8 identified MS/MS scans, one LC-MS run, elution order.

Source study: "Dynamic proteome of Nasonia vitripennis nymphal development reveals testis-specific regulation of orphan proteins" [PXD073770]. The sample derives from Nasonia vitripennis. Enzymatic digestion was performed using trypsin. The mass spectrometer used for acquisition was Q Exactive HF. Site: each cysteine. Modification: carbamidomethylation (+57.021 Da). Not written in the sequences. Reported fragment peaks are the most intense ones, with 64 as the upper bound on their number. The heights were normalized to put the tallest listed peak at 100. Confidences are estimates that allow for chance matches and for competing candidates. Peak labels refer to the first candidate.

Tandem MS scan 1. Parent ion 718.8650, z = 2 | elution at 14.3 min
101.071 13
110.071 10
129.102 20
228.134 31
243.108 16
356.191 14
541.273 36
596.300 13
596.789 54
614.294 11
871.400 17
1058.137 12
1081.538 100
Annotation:
  101.071 imm. Q
  110.071 imm. H
  228.134 b2+
  243.108 int NQ
  356.191 b3+
  541.273 y9++
  596.789 y10-NH3++
  614.294 y5+
  871.400 y7+
  1081.538 y9+
Suggested sequence: INQPIEQHNTSR (90%)

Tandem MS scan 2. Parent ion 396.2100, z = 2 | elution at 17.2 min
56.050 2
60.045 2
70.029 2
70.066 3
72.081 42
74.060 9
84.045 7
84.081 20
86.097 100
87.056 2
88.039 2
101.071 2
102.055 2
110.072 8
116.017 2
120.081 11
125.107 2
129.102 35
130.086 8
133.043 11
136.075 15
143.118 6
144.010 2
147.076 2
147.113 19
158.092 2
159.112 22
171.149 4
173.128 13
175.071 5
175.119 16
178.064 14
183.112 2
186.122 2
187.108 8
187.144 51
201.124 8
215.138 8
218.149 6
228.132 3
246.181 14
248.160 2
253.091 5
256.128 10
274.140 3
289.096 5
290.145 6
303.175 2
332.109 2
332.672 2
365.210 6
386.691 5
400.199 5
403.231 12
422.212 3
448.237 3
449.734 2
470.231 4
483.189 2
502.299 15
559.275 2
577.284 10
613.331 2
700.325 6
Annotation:
  60.045 imm. S
  72.081 imm. V
  74.060 a1+
  84.045 imm. E-H2O
  84.081 imm. K-NH3
  86.097 imm. L/I
  88.039 imm. D
  102.055 imm. E
  129.102 y1-H2O+
  130.086 y1-NH3+
  147.113 y1+
  187.144 a2+
  215.138 b2+
  246.181 y2+
  332.109 int ESD
  448.237 y4+
  559.275 y5-H2O+
  577.284 y5+
Suggested sequence: TLESDVK (95%)

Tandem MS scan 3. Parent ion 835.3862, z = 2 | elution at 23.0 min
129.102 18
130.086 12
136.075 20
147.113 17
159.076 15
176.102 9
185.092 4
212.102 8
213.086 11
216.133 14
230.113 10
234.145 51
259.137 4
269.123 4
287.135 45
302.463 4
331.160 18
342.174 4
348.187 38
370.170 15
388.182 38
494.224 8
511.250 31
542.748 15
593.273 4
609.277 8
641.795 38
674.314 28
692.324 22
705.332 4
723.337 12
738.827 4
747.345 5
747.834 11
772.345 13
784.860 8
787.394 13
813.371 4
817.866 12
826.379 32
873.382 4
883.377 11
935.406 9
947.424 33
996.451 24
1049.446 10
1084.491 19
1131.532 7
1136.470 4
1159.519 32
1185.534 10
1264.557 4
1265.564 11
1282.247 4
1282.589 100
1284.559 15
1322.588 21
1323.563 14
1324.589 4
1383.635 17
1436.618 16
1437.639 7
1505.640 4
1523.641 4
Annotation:
  129.102 y1-H2O+
  130.086 y1-NH3+
  136.075 imm. Y
  147.113 y1+
  159.076 b2+
  212.102 int QT-H2O
  216.133 y2-H2O+
  230.113 int QT
  234.145 y2+
  259.137 a3+
  269.123 b3-H2O+
  287.135 b3+
  331.160 y3-NH3+
  348.187 y3+
  370.170 b4-H2O+
  388.182 b4+
  494.224 y4-NH3+
  511.250 y4+
  542.748 y8++
  593.273 y9++
  609.277 int PTHCI
  641.795 y10++
  674.314 y5+
  692.324 y11++
  705.332 b7-H2O+
  723.337 b7+
  747.345 y12-H2O++
  747.834 y12-NH3++
  772.345 int PTHCIY
  784.860 y13++
  787.394 y6+
  826.379 precursor-H2O++
  883.377 b8+
  947.424 y7+
  996.451 b9+
  1084.491 y8+
  1159.519 b10+
  1185.534 y9+
  1265.564 y10-NH3+
  1282.589 y10+
  1322.588 b11+
  1383.635 y11+
  1436.618 b12+
  1505.640 b13-H2O+
  1523.641 b13+
Suggested sequence: TGQTPTHCIYYNSK (99%)

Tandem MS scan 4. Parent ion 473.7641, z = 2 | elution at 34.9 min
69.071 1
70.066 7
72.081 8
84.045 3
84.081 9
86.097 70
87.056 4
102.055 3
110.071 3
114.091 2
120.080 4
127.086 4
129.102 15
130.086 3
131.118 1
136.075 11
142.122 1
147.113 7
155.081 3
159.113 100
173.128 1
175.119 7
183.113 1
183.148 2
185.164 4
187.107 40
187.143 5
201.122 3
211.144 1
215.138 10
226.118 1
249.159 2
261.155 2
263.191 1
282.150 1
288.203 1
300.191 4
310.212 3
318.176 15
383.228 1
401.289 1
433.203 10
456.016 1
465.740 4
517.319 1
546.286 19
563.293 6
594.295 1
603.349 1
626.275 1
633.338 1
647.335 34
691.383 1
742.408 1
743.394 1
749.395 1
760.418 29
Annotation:
  72.081 imm. V
  84.081 imm. K-NH3
  86.097 imm. L/I
  87.056 imm. N
  129.102 y1-H2O+
  130.086 y1-NH3+
  147.113 y1+
  159.113 a2+
  187.107 b2+
  187.143 int IT-CO
  215.138 int IT
  261.155 y2+
  300.191 b3+
  318.176 y3+
  383.228 b4-H2O+
  433.203 y4+
  546.286 y5+
  647.335 y6+
  742.408 y7-H2O+
  743.394 y7-NH3+
  760.418 y7+
Suggested sequence: SVITLDGNK (99%)

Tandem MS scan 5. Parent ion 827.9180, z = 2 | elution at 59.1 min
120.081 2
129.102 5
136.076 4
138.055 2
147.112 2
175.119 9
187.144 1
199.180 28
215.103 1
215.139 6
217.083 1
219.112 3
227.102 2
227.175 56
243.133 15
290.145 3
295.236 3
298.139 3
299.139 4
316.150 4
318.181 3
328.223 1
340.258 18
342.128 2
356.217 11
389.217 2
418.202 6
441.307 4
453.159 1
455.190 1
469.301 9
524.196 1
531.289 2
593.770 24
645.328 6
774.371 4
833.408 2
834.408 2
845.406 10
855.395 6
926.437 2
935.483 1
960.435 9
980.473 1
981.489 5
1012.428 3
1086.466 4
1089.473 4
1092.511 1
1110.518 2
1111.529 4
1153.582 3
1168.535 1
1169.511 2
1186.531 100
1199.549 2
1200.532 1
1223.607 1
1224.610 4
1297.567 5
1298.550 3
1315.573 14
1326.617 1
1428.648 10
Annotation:
  175.119 y1+
  199.180 a2+
  215.139 int LE-CO
  227.102 int EP
  227.175 b2+
  243.133 int LE
  290.145 y2+
  340.258 b3+
  342.128 int PED
  356.217 int LLE
  418.202 y3+
  441.307 a4+
  469.301 b4+
  531.289 y4+
  593.770 y10++
  645.328 y5+
  774.371 y6+
  845.406 y7+
  960.435 y8+
  1089.473 y9+
  1169.511 y10-NH3+
  1186.531 y10+
  1297.567 y11-H2O+
  1298.550 y11-NH3+
  1315.573 y11+
  1428.648 y12+
Suggested sequence: ILLEPEDAENIQDR (99%)

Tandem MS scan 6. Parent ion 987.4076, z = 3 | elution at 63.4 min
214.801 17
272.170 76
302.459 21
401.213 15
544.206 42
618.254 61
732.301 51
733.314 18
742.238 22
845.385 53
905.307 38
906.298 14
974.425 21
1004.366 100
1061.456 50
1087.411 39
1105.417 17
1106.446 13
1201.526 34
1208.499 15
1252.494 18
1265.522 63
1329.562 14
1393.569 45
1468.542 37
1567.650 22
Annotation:
  272.170 y2+
  401.213 y3+
  544.206 b10-H2O++
  618.254 y5+
  732.301 y6+
  742.238 b7+
  845.385 y7+
  905.307 b8+
  974.425 y8+
  1004.366 b9+
  1061.456 y9+
  1087.411 b10-H2O+
  1105.417 b10+
  1106.446 b20-NH3++
  1208.499 y10+
  1252.494 b11+
  1265.522 y11+
  1393.569 y12+
  1468.542 b13+
  1567.650 b14+
Suggested sequence: HGMEDGDYVTFSEVQGM[+15.9949]SELNGCEPR (99%)

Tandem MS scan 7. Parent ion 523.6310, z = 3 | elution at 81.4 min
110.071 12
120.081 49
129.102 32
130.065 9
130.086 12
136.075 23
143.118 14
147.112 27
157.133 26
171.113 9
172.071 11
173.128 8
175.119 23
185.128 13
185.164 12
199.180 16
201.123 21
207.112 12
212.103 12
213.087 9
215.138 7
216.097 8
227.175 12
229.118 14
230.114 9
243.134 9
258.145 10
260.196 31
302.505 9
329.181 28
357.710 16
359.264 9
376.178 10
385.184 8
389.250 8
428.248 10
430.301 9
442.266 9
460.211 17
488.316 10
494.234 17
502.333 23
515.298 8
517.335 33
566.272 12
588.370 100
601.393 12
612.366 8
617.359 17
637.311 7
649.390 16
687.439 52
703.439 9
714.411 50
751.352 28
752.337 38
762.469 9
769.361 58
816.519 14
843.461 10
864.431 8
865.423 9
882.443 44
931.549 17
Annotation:
  110.071 imm. H
  120.081 imm. F
  129.102 y1-H2O+
  130.086 y1-NH3+
  143.118 int GL-CO
  147.112 y1+
  157.133 int LA-CO
  171.113 int GL
  185.128 int LA
  201.123 int DI-CO
  212.103 int ASA-H2O
  229.118 int DI
  230.114 int ASA
  258.145 int VAS
  260.196 y2+
  329.181 int VASA
  359.264 y3+
  376.178 b7-H2O++
  385.184 b7++
  430.301 y4+
  517.335 y5+
  566.272 b5-NH3+
  588.370 y6+
  637.311 b6-NH3+
  687.439 y7+
  751.352 b7-H2O+
  752.337 b7-NH3+
  769.361 b7+
  864.431 b8-H2O+
  865.423 b8-NH3+
  882.443 b8+
Suggested sequence: QFHGLADIVASAVLK (99%)

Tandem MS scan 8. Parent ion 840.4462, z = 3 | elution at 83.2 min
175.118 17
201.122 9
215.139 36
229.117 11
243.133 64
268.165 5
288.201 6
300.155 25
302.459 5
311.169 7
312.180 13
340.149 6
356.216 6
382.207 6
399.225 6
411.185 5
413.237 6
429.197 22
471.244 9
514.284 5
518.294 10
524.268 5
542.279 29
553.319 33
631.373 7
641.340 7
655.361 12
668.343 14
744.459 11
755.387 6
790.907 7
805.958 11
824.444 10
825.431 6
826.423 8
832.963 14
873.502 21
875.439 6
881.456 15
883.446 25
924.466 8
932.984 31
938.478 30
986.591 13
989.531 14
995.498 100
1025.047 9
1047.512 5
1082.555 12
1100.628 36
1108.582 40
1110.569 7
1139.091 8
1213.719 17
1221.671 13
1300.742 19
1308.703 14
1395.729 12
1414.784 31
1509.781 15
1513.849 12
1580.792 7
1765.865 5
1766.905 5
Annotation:
  175.118 y1+
  201.122 int SL
  215.139 a2+
  229.117 int ID
  243.133 b2+
  300.155 int IDA
  312.180 y2+
  356.216 b3+
  399.225 int DAIV
  413.237 int IDAI
  429.197 int EIDA
  471.244 b4+
  514.284 a5+
  524.268 b5-H2O+
  542.279 b5+
  553.319 y5+
  655.361 b6+
  668.343 y6+
  755.387 y16++
  790.907 y17++
  824.444 y8+
  826.423 y18++
  881.456 y9+
  883.446 y19++
  924.466 y20-NH3++
  932.984 y20++
  938.478 y10+
  989.531 y21++
  995.498 y11+
  1025.047 y22++
  1082.555 y23++
  1108.582 y12+
  1139.091 y24++
  1221.671 y13+
  1308.703 y14+
  1395.729 y15+
  1509.781 y16+
  1580.792 y17+
  1765.865 y19+
Suggested sequence: LEIDAIVNAANSSLLGGGGVDGAIHR (99%)